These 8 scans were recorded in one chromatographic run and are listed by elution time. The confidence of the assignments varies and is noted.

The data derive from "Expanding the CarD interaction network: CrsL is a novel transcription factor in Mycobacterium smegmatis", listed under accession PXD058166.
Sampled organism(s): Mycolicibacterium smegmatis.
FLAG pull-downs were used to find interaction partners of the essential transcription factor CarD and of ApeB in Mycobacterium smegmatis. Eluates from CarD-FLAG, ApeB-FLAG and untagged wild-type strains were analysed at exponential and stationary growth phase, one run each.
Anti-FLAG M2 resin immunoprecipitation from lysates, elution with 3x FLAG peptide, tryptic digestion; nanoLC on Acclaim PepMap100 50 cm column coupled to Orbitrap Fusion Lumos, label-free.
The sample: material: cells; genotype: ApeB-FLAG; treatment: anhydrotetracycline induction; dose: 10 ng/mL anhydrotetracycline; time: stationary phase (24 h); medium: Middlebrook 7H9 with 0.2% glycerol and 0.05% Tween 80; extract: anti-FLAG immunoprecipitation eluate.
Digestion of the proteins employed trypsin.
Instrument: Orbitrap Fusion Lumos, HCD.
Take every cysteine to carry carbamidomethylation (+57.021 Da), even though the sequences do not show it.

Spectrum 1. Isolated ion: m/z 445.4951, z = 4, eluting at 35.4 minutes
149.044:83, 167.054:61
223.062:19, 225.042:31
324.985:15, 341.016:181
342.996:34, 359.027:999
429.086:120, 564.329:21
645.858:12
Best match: YLLDTLLERPM[+15.9949]SRR
How sure: 60%
Could also be: nothing close
Identified fragments: none made

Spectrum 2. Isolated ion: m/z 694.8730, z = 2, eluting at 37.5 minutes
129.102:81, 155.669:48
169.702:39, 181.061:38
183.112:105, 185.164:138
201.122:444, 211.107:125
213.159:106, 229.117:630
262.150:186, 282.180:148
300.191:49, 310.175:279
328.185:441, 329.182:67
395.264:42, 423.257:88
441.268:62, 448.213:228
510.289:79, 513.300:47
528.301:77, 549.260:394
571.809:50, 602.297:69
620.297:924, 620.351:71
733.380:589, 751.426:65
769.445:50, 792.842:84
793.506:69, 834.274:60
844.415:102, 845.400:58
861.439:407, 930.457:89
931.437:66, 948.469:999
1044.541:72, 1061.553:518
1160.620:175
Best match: EVVLSQLATGESR
How sure: 99%
Could also be: nothing close
Stretches of unproven order: E1-V2, G10-E11, S12-R13
Identified fragments: 948.469 (y9); 620.297 (y6); 229.117 (b2); 733.380 (y7); 1061.553 (y10); 201.122 (a2); 328.185 (b3); 861.439 (y8); 549.260 (y5); 310.175 (b3-18); 448.213 (y4); 262.150 (y2); 1160.620 (y11); 185.164 (int. VL-28); 211.107 (b2-18); 213.159 (int. VL); 844.415 (y8-17); 930.457 (y9-18); 423.257 (b4-18); 510.289 (b5-18); 528.301 (b5); 329.182 (int. LSQ); 931.437 (y9-17); 751.426 (b7-18); 441.268 (b4); 769.445 (b7); 571.809 (y11-18^2); 300.191 (a3)

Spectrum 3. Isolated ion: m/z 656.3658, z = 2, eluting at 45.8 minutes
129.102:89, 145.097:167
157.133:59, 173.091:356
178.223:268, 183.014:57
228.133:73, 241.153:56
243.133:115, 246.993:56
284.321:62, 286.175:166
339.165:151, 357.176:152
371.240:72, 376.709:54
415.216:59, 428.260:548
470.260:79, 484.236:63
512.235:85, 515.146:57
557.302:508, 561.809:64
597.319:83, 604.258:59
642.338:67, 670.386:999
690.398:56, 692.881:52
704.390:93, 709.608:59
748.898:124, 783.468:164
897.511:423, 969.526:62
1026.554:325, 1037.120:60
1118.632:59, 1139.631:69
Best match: TALENIIEGPVR
How sure: 99%
Could also be: nothing close
Stretches of unproven order: T1-A2, P10-R12
Identified fragments: 670.386 (y6); 428.260 (y4); 557.302 (y5); 897.511 (y8); 173.091 (b2); 1026.554 (y9); 145.097 (a2); 286.175 (b3); 783.468 (y7); 357.176 (int. LEN); 339.165 (int. LEN-18); 243.133 (int. LE); 512.235 (b5-17); 470.260 (int. LENI); 228.133 (int. NI); 371.240 (y3); 1139.631 (y10); 642.338 (b6); 561.809 (y10-17^2); 415.216 (b4)

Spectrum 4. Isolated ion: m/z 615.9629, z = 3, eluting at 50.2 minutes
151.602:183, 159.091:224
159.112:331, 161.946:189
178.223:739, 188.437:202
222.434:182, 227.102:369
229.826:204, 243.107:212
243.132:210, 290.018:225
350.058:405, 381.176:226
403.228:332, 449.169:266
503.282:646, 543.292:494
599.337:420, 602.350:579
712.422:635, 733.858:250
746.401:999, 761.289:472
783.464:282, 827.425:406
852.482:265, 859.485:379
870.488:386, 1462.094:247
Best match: TAMGMDPGPELETLAGQK
How sure: 60%
Could also be: nothing close
Identified fragments: 746.401 (y7); 543.292 (y10^2); 761.289 (b8); 859.485 (y8); 403.228 (y4); 381.176 (int. PGPE)
Likely co-fragmented peptide: KIDEIIASMNQVAEGVK, charge 3, m/z 615.67; its peaks: 503.282 (y5); 599.337 (b5); 602.350 (y6); 712.422 (b6); 870.488 (b8)

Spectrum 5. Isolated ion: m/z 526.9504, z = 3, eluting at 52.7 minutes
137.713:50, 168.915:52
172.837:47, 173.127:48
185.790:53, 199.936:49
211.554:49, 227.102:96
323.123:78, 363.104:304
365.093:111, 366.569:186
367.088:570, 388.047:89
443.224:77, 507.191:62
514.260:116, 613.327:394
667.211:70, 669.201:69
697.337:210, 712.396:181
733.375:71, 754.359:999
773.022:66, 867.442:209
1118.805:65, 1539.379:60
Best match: SGAQVAVVIGGGNFFR
How sure: 90%
Could also be: nothing close
Stretches of unproven order: S1-V5, G11-R16
Identified fragments: 754.359 (y7); 613.327 (b7); 697.337 (y6); 867.442 (y8); 712.396 (b8); 514.260 (b6); 443.224 (b5)

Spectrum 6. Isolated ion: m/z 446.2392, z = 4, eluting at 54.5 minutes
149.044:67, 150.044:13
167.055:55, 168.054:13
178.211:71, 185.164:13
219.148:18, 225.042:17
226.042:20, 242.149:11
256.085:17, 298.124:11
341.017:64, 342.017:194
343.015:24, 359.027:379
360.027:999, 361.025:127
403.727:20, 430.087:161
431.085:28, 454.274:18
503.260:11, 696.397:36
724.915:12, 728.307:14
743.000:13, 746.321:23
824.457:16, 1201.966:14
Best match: SSHTWFVLQELLGHK
How sure: 90%
Could also be: nothing close
Stretches of unproven order: S1-F6, V7-L8, E10-L11, L12-K15
Identified fragments: 696.397 (y6); 746.321 (b6); 403.727 (y7-18^2); 454.274 (y4); 824.457 (y7); 728.307 (b6-18)

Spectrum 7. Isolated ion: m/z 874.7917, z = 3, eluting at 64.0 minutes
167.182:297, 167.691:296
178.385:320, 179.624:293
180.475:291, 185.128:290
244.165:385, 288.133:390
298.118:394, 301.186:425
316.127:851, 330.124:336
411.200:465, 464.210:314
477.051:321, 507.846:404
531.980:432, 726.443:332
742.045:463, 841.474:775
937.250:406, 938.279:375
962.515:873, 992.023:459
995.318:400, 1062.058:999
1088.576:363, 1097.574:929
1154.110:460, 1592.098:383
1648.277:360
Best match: EWLAAEPFRAPEAAELAELNLGPK
How sure: 90%
Could also be: nothing close
Stretches of unproven order: E1-W2, A5-L16, A17-L21, P23-K24
Identified fragments: 1062.058 (y20^2); 1097.574 (y21^2); 316.127 (b2); 841.474 (y8); 411.200 (b3-18); 1154.110 (y22^2); 301.186 (y3); 298.118 (b2-18); 288.133 (a2); 244.165 (y2); 1088.576 (y21-18^2); 185.128 (int. LA)

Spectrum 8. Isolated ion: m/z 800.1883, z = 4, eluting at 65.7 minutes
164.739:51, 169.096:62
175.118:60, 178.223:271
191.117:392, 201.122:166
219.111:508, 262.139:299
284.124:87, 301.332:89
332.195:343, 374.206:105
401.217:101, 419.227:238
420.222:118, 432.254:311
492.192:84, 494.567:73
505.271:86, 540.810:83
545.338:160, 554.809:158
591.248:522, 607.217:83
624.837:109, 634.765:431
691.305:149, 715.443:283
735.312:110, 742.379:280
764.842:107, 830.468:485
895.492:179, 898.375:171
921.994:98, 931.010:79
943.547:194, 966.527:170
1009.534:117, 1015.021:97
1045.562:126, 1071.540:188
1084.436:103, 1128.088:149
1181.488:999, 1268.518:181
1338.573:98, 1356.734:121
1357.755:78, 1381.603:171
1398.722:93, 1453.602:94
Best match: GRGIESAAPLGVSAAAASFKEGNLIDGLISAVR
How sure: 90%
Could also be: nothing close
Stretches of unproven order: G1-A8, L10-G11, S13-A14, A17-K20, E21-N23, G27-L28, S30-V32
Identified fragments: 830.468 (y8); 432.254 (y4); 715.443 (y7); 742.379 (b8); 943.547 (y9); 1071.540 (b23^2); 895.492 (y17^2); 966.527 (y19^2); 545.338 (y5); 554.809 (b12^2); 1128.088 (b24^2); 1045.562 (y21^2); 1356.734 (y13); 420.222 (b9^2); 1009.534 (b11); 624.837 (b14-18^2); 921.994 (y18-18^2); 505.271 (b11^2); 931.010 (y18^2); 175.118 (y1)